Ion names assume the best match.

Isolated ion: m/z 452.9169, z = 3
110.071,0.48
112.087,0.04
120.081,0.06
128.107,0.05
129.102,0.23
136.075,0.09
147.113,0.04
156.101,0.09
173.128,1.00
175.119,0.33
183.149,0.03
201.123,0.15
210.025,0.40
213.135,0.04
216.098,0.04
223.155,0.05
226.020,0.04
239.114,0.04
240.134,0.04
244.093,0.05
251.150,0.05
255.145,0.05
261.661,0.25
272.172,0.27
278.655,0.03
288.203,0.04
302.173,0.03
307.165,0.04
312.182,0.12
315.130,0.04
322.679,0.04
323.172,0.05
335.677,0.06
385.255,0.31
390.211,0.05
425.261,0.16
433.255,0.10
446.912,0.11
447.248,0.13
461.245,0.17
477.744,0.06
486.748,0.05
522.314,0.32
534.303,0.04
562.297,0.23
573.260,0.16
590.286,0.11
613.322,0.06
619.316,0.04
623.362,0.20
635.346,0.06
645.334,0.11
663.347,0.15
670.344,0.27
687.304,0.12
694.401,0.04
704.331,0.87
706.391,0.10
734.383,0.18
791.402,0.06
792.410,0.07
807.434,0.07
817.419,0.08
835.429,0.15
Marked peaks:
175.12 y1
272.17 y2
385.26 y3
522.31 y4
261.66 y4^2
623.36 y5
312.18 y5^2
694.40 y6
433.26 b3
562.30 b4
663.35 b5
734.38 b6
835.43 b7
486.75 b8^2
255.15 y2-17
645.33 b5-18
323.17 b5-18^2
817.42 b7-18
477.74 b8-18^2
534.30 a4
635.35 a5
706.39 a6
807.43 a7
446.91 p-18^3
223.16 internal-HL-28
239.11 internal-TH
251.15 internal-HL
110.07 imm H
112.09 imm R-17
136.08 imm Y
447.25 p-18^3 13C
Top candidate: RIYETATHLPR
Conf.: 99%
Chemical formula: C60H97N19O17
Precursor mass error: -1.6 ppm
Share of listed intensity explained: 48%
Bond coverage: 8 of 10
Termini: one end was not made by the enzyme
Residues whose order the peaks leave open: R1-Y3

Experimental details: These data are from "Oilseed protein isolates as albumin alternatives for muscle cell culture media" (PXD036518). Sample conditions: organism: Brassica napus; material: rapeseed protein isolate; extract: alkaline extraction, acid precipitation, soluble at pH 7.2, ultrafiltration 3 kDa. Digestion enzyme: trypsin. Which instrument and fragmentation? Orbitrap Exploris 480 and HCD.